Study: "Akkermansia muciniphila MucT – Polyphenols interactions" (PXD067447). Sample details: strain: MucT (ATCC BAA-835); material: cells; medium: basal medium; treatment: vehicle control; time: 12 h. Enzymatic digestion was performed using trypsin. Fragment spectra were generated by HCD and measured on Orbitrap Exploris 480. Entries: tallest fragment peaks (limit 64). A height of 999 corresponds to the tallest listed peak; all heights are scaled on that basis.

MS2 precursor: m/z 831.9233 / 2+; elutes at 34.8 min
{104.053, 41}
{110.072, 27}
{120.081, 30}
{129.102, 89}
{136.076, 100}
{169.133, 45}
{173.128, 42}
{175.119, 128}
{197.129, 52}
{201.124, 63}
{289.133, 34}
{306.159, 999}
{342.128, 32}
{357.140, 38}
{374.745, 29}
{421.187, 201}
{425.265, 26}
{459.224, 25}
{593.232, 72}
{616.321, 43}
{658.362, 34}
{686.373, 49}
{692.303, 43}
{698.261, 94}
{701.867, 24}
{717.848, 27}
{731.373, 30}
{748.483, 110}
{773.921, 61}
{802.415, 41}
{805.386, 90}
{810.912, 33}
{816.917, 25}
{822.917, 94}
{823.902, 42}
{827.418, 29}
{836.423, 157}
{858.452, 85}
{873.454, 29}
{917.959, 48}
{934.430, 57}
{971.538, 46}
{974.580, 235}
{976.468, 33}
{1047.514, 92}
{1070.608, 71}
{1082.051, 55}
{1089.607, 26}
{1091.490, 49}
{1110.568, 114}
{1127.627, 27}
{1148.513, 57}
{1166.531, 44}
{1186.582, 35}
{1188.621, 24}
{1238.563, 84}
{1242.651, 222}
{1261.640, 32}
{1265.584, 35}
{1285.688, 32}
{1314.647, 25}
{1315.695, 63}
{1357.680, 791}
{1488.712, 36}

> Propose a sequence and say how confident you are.
  SLMQRLELVGDDMR, probability 99%

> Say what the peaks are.
  306.159 y(2)
  1357.680 b(12)
  1242.651 b(11)
  421.187 y(3)
  175.119 y(1)
  822.917 precursor-18^2
  1047.514 y(9)
  805.386 y(7)
  858.452 b(7)
  593.232 y(5)
  1070.608 b(9)
  201.124 b(2)
  934.430 y(8)
  971.538 b(8)
  616.321 b(5)
  692.303 y(6)
  173.128 a(2)
  104.053 imm. M
  1488.712 b(13)
  1186.582 y(10)-17
  289.133 y(2)-17
  1127.627 b(10)
  1314.647 y(11)-17
Apparently also in the isolation window: KLDETVYDDSVLDYPGDSPEDPEPLLIHR, 4+, precursor 832.65. Ions: y(3) 425.265, b(6) 686.373, y(6) 748.483, y(8) 974.580, y(9) 1089.607, b(11) 1265.584, y(11) 1315.695